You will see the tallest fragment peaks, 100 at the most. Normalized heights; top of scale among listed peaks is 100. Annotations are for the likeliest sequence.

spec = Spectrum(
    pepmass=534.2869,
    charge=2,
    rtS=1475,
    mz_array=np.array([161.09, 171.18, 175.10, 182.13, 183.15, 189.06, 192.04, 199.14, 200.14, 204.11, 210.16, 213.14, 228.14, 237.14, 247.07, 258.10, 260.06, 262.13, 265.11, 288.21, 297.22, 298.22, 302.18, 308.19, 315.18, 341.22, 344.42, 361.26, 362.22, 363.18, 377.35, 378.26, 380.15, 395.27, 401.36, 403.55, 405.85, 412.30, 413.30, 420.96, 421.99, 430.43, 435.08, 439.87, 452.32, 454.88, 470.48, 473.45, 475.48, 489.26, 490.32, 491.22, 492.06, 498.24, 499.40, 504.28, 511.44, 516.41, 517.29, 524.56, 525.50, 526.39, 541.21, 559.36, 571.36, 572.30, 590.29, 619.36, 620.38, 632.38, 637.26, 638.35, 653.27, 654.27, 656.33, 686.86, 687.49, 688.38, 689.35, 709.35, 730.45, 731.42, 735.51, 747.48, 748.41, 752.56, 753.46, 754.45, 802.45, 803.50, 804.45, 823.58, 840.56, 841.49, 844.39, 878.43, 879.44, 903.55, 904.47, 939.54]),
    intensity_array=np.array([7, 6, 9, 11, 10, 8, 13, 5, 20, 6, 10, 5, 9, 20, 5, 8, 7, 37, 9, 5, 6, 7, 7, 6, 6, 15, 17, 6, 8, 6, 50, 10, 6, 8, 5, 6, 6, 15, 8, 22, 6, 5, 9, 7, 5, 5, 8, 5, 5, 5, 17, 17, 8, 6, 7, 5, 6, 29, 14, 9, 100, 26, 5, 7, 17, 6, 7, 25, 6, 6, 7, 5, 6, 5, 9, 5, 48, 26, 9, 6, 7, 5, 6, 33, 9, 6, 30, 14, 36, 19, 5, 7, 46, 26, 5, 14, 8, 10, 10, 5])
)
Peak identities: 204.11 [y2 +GK], 341.22 [y3 +H], 753.46 [y7], 377.35 [y7²⁺], 840.56 [y8 +S], 420.96 [y8²⁺], 939.54 [y9 +V], 470.48 [y9²⁺], 228.14 [b2 +QV], 315.18 [b3 +S], 735.51 [y7-H2O], 210.16 [b2-H2O], 297.22 [b3-H2O], 298.22 [b3-NH3], 709.35 [b7-H2O], 903.55 [b9-H2O], 904.47 [b9-NH3], 200.14 [a2], 412.30 [y4 or b4], 656.33 [y6 or b6], 754.45 [y7 13C], 841.49 [y8 13C]
Matches:
- QVSPMIAHGK (confidence 99%)
Theoretical neutral mass: 1066.5593 Da; Error: -0.1 ppm; Matched intensity: 27%; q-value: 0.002; Observed mass: 1066.559 Da

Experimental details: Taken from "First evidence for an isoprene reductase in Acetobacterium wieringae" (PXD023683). Recorded for this sample: organism: enrichment culture (Acetobacterium wieringae and Comamonas sp.); material: cells; medium: H2/bicarbonate minimal medium; treatment: isoprene; time: 10 days. The protease here was trypsin. MS instrument: Orbitrap Fusion Lumos | fragmentation: HCD. MS2 resolution: low (0.5 m/z tolerance).